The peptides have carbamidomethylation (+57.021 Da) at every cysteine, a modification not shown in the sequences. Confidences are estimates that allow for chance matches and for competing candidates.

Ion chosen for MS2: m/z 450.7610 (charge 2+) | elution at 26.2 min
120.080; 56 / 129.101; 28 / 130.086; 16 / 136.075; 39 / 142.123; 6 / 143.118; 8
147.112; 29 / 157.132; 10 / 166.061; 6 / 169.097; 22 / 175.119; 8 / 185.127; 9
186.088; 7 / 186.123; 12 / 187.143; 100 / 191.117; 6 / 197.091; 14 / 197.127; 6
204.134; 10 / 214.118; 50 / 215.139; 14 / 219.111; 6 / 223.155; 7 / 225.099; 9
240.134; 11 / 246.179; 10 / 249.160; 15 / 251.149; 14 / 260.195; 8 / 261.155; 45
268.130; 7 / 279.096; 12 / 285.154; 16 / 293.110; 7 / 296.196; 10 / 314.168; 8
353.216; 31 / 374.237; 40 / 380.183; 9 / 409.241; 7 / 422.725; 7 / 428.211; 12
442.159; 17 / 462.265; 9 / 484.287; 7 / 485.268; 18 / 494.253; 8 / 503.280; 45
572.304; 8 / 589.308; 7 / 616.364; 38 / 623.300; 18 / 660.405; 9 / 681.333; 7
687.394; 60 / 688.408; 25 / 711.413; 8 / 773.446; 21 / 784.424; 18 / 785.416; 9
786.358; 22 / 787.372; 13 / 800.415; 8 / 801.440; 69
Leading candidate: VNALEIGGK
Match confidence: confident, 99%
Molecular formula: C39H69N11O13
Theoretical neutral mass: 899.5076 Da
Precursor mass error: -0.2 ppm
Share of listed intensity explained: 47%
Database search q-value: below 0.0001
Protein match: G patch domain-containing protein 1 homolog (gpch-1, Q21827)
Position in protein: 360-368
Protein's organism: Caenorhabditis elegans
Neutral mass: 899.507 Da
Fragment ions: 129.101 = y1-H2O, 130.086 = y1-NH3, 147.112 = y1, 157.132 = AL-CO internal, 185.127 = AL internal, 186.088 = NA internal, 186.123 = a2, 197.091 = b2-NH3, 204.134 = y2, 214.118 = b2, 261.155 = y3, 268.130 = b3-NH3, 285.154 = b3, 314.168 = ALE internal, 374.237 = y4, 428.211 = NALE internal, 485.268 = y5-H2O, 503.280 = y5, 616.364 = y6, 687.394 = y7, 784.424 = y8-NH3, 801.440 = y8

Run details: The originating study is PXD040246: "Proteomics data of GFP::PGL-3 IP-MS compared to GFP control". The sample was taken from Caenorhabditis elegans. The sample: material: embryos; treatment: heat stress (26 °C); extract: GFP-Trap immunoprecipitation. Protease: trypsin. Fragmentation was carried out by HCD, with Orbitrap Exploris 480 as the instrument.